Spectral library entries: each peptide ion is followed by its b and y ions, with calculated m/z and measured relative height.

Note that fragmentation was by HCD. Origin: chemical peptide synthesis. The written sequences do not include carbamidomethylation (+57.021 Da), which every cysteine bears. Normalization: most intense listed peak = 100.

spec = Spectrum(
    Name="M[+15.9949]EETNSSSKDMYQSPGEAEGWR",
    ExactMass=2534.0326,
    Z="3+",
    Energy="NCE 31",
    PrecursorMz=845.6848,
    productMz=np.array([175.1190,277.0853,361.1983,406.1279,418.2197,451.2118,494.7278,507.1755,547.2623,563.2219,618.2994,621.2184,708.2505,747.3420,804.3635,901.4163,914.4020,957.9180,988.4483,1014.9395,1065.4633,1116.5068,1125.4364,1129.9846,1256.4769,1279.5702,1419.5403,1525.6376]),
    intensity=np.array([8,27,3,19,15,47,11,7,6,11,18,3,3,7,22,100,4,6,53,8,11,17,4,11,6,7,4,5]),
    ann=["y1","b2","y2","b3","y3","y8++","y9++","b4","y4","b10++","y5","b5","b6","y6","y7","y8","y16++","y17++","y9","y18++","y19++","y10","b10","y20++","b11","y11","b12","y13"]
)

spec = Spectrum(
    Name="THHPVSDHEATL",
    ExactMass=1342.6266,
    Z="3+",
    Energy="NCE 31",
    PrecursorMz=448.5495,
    productMz=np.array([132.1019,188.5900,233.1496,239.1139,376.1728,456.2096,520.7308,556.2494,606.7733,772.3472,774.3529]),
    intensity=np.array([48,5,27,85,100,52,51,21,8,8,29]),
    ann=["y1","b3++","y2","b2","b3","b8++","b9++","b10++","b11++","y7","b7"]
)

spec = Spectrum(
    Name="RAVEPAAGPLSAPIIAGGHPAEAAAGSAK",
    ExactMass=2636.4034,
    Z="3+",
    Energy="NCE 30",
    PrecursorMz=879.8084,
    productMz=np.array([147.1128,218.1499,277.1583,305.1819,327.2139,348.1954,362.2034,376.7061,425.2325,433.2405,436.7273,456.2565,481.7745,504.2776,505.2567,525.2905,533.7675,553.3093,560.8091,562.2782,575.3148,597.7968,609.3355,624.3464,654.3387,665.8775,695.3835,704.3574,722.4196,752.4050,757.9381,759.4072,775.3945,786.4489,794.9257,814.9596,838.4418,872.4472,883.4890,943.5101,962.5418,967.5340,1007.5394,1009.5061,1032.0553,1049.5739,1066.5276,1067.5739,1091.5844,1103.0924,1120.6110,1123.5491,1138.6110,1167.1217,1194.5862,1210.6377,1246.1562,1307.6703,1330.7478,1420.7543,1443.8318,1514.8689,1517.8070,1571.8904,1588.8442,1628.9119,1675.8762,1765.9708]),
    intensity=np.array([12,9,1,5,3,4,13,12,19,11,3,26,13,7,9,10,2,2,5,9,10,12,19,14,13,6,28,7,4,70,1,23,7,2,3,1,2,100,11,3,11,2,1,8,4,14,9,8,1,5,63,34,3,2,32,1,1,14,13,4,7,6,17,4,2,14,1,2]),
    ann=["y1","y2","b5++","y3","b3","b7++","y4","b8++","b9++","y5","y10++","b4","b10++","y6","y11++","b11++","y12++","b5","b12++","y13++","y7","y14++","b13++","b6","y15++","b14++","b7","y8","b15++","b8","b16++","y17++","y9","b17++","y18++","b18++","y19++","y10","b19++","y21++","b10","b21++","y23++","y11","b22++","b11","y12","b23++","y25++","b24++","b12","y13","b25++","b26++","y14","b27++","b28++","y15","b14","y16","b15","b16","y17","b17","y18","b18","y19","b19"]
)

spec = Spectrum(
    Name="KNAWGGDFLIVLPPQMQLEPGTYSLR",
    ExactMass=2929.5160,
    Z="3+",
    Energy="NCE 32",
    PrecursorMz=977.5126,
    productMz=np.array([175.1190,288.2030,314.1823,375.2350,397.2138,438.7036,495.2456,500.2616,538.2984,551.7877,557.2831,601.3218,614.3045,696.3675,706.3903,729.3315,760.3823,793.4203,808.9087,865.4507,876.3999,922.4629,989.4839,1035.5470,1102.5680,1146.5959,1163.6055,1201.6365,1294.6460,1314.7205,1422.7046,1519.7573,1616.8101,1729.8942]),
    intensity=np.array([7,2,2,3,2,1,6,3,5,6,1,3,1,6,1,4,8,51,100,2,8,17,24,12,21,3,9,19,6,23,2,11,24,1]),
    ann=["y1","y2","b3","y3","y7++","b8++","b9++","b4","y4","b10++","b5","b11++","b6","y6","b13++","b7","y13++","y7","y14++","y15++","b8","y8","b9","y9","b10","b21++","y10","b11","y11","b12","y12","y13","y14","y15"]
)